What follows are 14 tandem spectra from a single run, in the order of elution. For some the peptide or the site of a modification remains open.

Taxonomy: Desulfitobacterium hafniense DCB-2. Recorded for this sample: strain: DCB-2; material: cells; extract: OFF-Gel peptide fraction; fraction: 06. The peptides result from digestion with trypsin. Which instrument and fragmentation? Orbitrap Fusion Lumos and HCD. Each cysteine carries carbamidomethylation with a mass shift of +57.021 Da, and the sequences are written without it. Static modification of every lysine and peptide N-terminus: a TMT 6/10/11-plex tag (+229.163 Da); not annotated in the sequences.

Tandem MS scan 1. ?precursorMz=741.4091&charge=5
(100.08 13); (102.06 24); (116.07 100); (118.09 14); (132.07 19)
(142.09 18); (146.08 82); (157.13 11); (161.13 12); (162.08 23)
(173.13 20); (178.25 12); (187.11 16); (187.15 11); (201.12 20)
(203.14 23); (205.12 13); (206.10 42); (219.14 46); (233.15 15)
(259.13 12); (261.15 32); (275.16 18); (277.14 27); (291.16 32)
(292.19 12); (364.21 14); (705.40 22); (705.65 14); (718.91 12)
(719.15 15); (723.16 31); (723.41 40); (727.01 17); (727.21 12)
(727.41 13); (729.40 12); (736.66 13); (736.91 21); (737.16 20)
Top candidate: unknown

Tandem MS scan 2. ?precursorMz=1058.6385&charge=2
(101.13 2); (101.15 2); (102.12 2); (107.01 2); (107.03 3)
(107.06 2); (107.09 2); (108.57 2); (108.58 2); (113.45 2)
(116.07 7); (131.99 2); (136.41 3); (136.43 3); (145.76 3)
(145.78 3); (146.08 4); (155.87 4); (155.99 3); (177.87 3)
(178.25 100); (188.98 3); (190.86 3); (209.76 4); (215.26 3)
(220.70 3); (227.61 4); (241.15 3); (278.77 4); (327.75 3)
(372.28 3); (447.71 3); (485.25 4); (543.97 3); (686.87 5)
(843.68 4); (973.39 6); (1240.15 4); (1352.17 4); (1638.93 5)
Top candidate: unknown

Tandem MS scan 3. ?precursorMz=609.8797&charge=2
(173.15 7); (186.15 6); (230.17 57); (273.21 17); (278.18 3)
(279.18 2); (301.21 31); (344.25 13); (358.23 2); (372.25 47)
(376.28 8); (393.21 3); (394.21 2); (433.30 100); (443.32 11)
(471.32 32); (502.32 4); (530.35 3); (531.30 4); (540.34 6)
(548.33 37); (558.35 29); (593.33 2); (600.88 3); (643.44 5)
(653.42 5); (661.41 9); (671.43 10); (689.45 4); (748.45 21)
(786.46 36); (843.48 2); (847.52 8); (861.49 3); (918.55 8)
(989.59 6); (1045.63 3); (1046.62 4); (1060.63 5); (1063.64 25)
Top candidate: QISLDGK [0.65]; alternatively none of these [0.35]
Fragment matches: y2 433.30, cleaved tag 230.17, y3 548.33, b5 786.46, b2 471.32, b3 558.35, y5 748.45, a2 443.32, b4 671.43, y4 661.41, y1 376.28, b3-H2O 540.34, a4 643.44, b4-H2O 653.42, y3-NH3 531.30, a3 530.35, prec-H2O^2 600.88, b6 843.48, b1 358.23

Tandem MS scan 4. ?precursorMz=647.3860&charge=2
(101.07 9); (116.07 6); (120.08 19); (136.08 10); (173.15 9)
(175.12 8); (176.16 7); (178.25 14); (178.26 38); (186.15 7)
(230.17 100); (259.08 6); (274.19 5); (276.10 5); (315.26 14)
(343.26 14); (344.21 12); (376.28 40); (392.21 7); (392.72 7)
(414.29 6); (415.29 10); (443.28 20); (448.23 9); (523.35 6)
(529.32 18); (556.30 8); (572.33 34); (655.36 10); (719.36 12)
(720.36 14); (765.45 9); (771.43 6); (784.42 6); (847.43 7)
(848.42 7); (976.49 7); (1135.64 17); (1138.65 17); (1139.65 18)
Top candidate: LADQNFK [0.70]; alternatively none of these [0.30]
Fragment matches: cleaved tag 230.17, y1 376.28, immonium F 120.08, b3 529.32, b1 343.26, a1 315.26, immonium Q 101.07, y4 765.45, b2 414.29, y2 523.35, b5 771.43

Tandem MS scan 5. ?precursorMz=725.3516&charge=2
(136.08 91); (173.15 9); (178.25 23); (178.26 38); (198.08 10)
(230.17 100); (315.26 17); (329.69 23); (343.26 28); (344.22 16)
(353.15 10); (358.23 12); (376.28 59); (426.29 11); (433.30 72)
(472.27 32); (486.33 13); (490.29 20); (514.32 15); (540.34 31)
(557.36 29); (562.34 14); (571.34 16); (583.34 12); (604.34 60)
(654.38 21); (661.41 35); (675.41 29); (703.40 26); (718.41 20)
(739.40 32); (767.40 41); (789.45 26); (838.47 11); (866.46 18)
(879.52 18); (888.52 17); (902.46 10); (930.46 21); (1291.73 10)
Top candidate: LM[+15.9949]NYYSSNNV [0.60]; alternatively none of these [0.40]
Fragment matches: cleaved tag 230.17, immonium Y 136.08, b3 604.34, b4 767.40, a4 739.40, b3-CH4SO 540.34, b1 343.26, b4-CH4SO 703.40, b5 930.46, b2 490.29, b5-CH4SO 866.46, a1 315.26, b2-CH4SO 426.29, a5 902.46

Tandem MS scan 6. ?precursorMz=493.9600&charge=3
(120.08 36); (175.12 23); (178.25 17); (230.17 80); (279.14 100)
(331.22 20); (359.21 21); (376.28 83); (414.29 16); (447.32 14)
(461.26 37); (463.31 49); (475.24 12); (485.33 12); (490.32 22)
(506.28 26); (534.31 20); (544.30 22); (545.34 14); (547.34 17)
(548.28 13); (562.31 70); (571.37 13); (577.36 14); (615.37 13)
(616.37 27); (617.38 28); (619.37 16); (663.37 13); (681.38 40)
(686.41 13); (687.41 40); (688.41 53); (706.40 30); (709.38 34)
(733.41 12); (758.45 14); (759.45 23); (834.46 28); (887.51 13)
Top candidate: EFLNTNGVK [0.90]
Protein: Phosphoribosylformylglycinamidine synthase (Dhaf_1471, B8FNZ8); Residues: 608-616
Fragment matches: y1 376.28, cleaved tag 230.17, immonium F 120.08, b5 834.46, b2 506.28, b1 359.21, a1 331.22, b3 619.37, b4 733.41

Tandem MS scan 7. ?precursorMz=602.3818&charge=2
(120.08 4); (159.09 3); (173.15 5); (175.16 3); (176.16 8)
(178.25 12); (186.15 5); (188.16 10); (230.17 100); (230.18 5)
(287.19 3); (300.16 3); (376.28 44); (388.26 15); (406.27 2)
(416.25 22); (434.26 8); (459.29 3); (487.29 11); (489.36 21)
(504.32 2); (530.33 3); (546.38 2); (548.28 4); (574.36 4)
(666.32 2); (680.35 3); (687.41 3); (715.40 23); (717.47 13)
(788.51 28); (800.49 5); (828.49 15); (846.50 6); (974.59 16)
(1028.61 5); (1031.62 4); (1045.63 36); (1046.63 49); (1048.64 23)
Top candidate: unknown

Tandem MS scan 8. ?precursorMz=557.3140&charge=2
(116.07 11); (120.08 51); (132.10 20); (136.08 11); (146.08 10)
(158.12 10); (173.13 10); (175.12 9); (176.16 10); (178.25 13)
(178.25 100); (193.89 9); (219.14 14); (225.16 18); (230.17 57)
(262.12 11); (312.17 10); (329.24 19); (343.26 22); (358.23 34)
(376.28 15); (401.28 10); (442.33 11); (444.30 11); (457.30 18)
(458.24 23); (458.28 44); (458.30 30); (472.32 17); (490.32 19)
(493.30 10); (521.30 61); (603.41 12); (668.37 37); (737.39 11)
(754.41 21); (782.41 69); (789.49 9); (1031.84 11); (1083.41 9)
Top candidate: QYFNISL [0.75]; alternatively none of these [0.25]
Fragment matches: b4 782.41, b2 521.30, cleaved tag 230.17, immonium F 120.08, b3 668.37, b1 358.23, a4 754.41, y1 132.10, y2 219.14, immonium Y 136.08, a2 493.30

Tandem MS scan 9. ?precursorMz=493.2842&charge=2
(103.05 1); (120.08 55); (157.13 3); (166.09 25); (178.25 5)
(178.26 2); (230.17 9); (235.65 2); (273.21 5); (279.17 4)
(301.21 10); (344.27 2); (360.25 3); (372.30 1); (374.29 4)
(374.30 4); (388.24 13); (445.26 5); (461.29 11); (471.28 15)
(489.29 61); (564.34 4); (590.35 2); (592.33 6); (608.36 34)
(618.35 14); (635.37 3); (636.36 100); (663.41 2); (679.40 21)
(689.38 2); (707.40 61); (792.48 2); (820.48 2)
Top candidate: unassigned

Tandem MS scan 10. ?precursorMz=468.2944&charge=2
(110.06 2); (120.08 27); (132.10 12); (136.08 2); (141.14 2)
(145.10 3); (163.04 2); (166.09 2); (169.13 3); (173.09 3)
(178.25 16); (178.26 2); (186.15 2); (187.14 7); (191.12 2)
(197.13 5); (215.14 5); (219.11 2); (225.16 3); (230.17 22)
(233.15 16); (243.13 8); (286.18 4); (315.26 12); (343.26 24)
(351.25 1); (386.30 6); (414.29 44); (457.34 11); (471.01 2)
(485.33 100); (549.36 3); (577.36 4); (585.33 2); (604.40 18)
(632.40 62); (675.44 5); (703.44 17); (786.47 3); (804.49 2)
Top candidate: unassigned

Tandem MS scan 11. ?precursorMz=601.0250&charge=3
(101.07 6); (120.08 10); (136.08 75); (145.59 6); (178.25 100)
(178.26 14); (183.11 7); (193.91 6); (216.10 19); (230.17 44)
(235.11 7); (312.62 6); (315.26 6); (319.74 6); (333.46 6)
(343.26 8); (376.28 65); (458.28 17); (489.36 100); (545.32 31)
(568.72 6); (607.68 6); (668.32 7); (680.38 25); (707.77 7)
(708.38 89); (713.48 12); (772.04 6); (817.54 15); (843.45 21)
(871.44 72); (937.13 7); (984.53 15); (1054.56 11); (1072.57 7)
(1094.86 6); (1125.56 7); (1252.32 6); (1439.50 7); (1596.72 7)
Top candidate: IDSYYISQLLK [0.98]
Protein: Type I restriction enzyme endonuclease subunit (Dhaf_3955, B8FSI0); Residues: 882-892
Fragment matches: y2 489.36, b4 708.38, immonium Y 136.08, b5 871.44, y1 376.28, cleaved tag 230.17, b3 545.32, a4 680.38, a5 843.45, SQ internal 216.10, b2 458.28, y5 817.54, b6 984.53, y4-NH3 713.48, b1 343.26, a1 315.26, immonium Q 101.07

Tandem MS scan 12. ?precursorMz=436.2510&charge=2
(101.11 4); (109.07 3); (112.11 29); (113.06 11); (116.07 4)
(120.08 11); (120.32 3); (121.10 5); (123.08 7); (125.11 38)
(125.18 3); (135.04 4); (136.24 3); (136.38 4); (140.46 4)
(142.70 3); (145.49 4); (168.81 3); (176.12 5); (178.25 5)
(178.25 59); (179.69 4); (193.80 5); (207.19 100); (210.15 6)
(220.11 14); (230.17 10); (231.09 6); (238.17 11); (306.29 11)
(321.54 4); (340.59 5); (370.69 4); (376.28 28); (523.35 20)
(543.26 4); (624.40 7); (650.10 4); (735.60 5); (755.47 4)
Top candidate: none found

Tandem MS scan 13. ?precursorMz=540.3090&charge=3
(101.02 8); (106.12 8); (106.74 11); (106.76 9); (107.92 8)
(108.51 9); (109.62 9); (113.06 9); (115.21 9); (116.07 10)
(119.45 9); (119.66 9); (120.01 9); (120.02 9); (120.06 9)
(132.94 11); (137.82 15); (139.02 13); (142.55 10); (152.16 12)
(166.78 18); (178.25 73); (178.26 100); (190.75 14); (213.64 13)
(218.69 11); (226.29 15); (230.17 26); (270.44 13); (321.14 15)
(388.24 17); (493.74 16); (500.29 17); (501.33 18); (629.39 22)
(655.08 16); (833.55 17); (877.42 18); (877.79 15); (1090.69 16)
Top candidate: not identified

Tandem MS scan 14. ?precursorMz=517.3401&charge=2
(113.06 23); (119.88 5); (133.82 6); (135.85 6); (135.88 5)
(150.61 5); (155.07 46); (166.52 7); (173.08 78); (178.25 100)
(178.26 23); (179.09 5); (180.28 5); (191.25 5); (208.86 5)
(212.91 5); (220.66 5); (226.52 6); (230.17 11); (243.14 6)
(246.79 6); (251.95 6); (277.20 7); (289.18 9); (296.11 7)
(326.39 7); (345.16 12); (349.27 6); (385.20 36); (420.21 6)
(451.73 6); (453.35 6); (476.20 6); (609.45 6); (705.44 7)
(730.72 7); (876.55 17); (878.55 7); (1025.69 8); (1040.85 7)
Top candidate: no peptide assigned